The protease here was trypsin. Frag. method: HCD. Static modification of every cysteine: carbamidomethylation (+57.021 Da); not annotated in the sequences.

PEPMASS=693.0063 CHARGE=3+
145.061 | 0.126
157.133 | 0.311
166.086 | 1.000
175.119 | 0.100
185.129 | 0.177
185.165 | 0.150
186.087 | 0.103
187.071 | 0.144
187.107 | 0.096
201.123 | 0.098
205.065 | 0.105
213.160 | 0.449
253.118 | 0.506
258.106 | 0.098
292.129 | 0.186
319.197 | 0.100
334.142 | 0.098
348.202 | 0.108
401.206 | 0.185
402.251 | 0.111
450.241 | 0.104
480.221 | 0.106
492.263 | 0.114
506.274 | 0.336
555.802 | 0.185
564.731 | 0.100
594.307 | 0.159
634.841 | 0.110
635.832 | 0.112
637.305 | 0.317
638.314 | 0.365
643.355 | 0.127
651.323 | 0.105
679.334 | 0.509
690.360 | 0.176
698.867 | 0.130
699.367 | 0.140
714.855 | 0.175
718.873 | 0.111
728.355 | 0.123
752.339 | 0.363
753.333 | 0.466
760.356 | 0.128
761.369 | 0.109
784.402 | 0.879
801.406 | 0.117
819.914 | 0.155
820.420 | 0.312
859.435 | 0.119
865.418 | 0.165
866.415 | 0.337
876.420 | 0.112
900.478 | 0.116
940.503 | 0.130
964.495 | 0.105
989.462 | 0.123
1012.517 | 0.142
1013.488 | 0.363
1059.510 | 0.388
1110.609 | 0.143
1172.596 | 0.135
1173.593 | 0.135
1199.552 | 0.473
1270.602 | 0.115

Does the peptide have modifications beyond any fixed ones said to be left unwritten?
No, none.

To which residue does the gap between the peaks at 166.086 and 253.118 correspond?
The match is serine (S): gap 87.032, residue mass 87.032.

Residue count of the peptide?
It contains 21 residues.

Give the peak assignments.
166.086 = y1 | 253.118 = y2 | 865.418 = y18²⁺ | 348.202 = b3 | 690.360 = b6 | 940.503 = b8 | 506.274 = b9²⁺ | 1110.609 = b10 | 555.802 = b10²⁺ | 634.841 = b12²⁺ | 698.867 = b13²⁺ | 784.402 = b16²⁺ | 819.914 = b17²⁺ | 292.129 = y3-H2O | 718.873 = b14-NH3²⁺ | 186.087 = internal GGA | 480.221 = internal HNID | 699.367 = b13²⁺ isotope

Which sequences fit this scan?
LPHNIDLHAVTGQGGGAEGSF (99%)